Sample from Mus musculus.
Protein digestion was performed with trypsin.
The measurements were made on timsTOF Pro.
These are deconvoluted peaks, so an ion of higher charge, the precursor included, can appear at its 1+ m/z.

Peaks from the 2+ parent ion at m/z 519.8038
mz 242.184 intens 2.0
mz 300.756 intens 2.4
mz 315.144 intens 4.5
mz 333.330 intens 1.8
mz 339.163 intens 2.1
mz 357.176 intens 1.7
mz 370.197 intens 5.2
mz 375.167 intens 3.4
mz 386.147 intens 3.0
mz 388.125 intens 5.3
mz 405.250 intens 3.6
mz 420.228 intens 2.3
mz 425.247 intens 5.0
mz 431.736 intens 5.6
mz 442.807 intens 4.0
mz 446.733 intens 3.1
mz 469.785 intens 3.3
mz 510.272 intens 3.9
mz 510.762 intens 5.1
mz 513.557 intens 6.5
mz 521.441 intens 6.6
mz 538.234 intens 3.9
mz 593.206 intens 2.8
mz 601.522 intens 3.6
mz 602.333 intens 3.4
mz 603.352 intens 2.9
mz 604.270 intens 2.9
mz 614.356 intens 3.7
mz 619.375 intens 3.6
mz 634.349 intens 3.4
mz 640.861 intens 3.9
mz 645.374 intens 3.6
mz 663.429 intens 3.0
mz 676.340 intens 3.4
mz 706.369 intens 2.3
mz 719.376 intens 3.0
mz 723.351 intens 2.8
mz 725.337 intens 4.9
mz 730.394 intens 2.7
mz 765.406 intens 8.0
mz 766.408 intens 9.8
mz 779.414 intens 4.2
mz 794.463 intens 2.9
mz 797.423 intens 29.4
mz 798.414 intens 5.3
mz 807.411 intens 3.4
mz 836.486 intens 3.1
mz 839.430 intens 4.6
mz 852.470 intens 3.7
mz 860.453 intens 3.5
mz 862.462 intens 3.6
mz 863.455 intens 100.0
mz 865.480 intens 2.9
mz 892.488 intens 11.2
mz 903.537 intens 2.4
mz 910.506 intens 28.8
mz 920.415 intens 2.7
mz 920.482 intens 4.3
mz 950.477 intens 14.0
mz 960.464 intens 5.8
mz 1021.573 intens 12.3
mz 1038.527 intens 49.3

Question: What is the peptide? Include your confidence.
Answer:
  KLYK(hib)C(cam)IK 90%

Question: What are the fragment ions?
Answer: 242.18: b2, 405.25: b3, 420.23: y3, 619.38: b4, 634.35: y4, 779.41: b5, 797.42: y5, 892.49: b6, 910.51: y6

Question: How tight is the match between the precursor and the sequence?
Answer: The calculated m/z comes out at 519.8044, for an error of -1.2 ppm.

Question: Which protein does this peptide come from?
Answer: H/ACA ribonucleoprotein complex subunit 2 (Nhp2, Q9CRB2), residues 46 to 52.

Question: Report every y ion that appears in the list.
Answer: y3, y4, y5 and y6.

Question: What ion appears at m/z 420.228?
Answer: m/z 420.228, ion y3, the last 3 residues (CIK), charge 1+.